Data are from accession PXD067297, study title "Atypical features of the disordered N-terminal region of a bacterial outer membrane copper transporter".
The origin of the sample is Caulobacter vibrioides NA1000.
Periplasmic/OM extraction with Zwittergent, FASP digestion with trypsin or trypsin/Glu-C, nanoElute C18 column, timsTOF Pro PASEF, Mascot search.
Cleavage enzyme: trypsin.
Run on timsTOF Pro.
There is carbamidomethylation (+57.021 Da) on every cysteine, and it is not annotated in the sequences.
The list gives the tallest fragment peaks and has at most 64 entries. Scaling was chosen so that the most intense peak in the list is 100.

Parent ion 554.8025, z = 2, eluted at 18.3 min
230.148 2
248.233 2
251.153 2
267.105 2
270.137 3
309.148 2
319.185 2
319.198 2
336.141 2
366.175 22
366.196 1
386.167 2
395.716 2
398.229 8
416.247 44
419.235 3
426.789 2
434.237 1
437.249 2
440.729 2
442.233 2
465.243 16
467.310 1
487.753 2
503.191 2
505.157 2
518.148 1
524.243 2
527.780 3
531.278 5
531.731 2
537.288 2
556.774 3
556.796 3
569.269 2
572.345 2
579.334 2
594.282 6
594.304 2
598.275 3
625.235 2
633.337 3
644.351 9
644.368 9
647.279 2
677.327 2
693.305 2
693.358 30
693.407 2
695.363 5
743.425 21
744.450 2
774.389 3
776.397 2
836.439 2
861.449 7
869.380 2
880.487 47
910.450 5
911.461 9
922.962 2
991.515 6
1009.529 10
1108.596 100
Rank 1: VEHVIDPATK
Confidence in the match: 0.99
Mods: none
Elemental formula: C49H81N13O16
Bond coverage: 8 of 9
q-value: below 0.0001
Precursor neutral mass: 1107.590 Da
Stretches of unproven order: T9-K10
Peak labels: 1108.596 = prec, 880.487 = y8, 416.247 = y4, 693.358 = b6, 366.175 = b3, 743.425 = y7, 465.243 = b4, 1009.529 = y9, 644.368 = y6, 861.449 = b8, 991.515 = y9-H2O, 531.278 = y5, 437.249 = a4, 319.198 = y3, 395.716 = b7++, 230.148 = y2-H2O